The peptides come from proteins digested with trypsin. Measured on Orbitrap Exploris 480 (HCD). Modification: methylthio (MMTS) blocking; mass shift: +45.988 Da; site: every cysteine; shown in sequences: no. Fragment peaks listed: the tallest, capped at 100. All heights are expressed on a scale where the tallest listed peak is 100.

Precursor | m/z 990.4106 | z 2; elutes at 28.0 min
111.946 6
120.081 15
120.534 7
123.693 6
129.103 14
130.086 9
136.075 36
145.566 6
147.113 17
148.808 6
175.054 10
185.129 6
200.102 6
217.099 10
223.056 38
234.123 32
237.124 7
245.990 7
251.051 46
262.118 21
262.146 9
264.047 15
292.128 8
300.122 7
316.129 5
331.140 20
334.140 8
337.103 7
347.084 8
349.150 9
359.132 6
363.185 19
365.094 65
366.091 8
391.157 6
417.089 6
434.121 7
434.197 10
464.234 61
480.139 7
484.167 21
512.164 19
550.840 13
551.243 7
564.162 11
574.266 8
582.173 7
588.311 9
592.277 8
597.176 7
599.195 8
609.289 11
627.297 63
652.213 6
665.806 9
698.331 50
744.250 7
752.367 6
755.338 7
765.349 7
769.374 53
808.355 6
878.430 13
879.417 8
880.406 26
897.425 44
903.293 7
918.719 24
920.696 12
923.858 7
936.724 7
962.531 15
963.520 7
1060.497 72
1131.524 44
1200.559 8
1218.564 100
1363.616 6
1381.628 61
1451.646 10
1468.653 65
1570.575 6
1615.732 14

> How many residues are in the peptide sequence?
It has 17 residues.

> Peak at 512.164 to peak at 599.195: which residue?
The gap is 87.031, which matches serine (S), residue mass 87.032.

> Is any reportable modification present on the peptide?
No modifications to list.

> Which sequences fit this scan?
#1 TCNFSYSAYQAAYTTDK	0.99

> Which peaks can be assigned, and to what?
mz,ion
120.081,immonium F
129.103,y1-H2O
130.086,y1-NH3
136.075,immonium Y
147.113,y1
200.102,internal QA
223.056,a2
234.123,internal NF-CO
251.051,b2
262.118,internal NF
264.047,internal CN
292.128,internal YQ
331.140,internal NFS-H2O
337.103,a3
347.084,b3-H2O
349.150,internal NFS
363.185,y3
365.094,b3
464.234,y4
484.167,a4
512.164,b4
582.173,b5-NH3
599.195,b5
609.289,y5-H2O
627.297,y5
698.331,y6
744.250,b6-H2O
769.374,y7
808.355,y14 2+
879.417,y8-H2O
880.406,y8-NH3
897.425,y8
903.293,b8-NH3
1060.497,y9
1131.524,y10
1200.559,y11-H2O
1218.564,y11
1363.616,y12-H2O
1381.628,y12
1451.646,y13-NH3
1468.653,y13
1615.732,y14

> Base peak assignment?
The identity of the m/z 1218.564 peak is y11: the last 11 residues (SAYQAAYTTDK), charge 1+.

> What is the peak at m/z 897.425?
The peak at m/z 897.425 belongs to y8, i.e. the last 8 residues (QAAYTTDK), charge 1+.

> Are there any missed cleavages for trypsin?
None were missed.

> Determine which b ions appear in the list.
b2, b3, b4 and b5.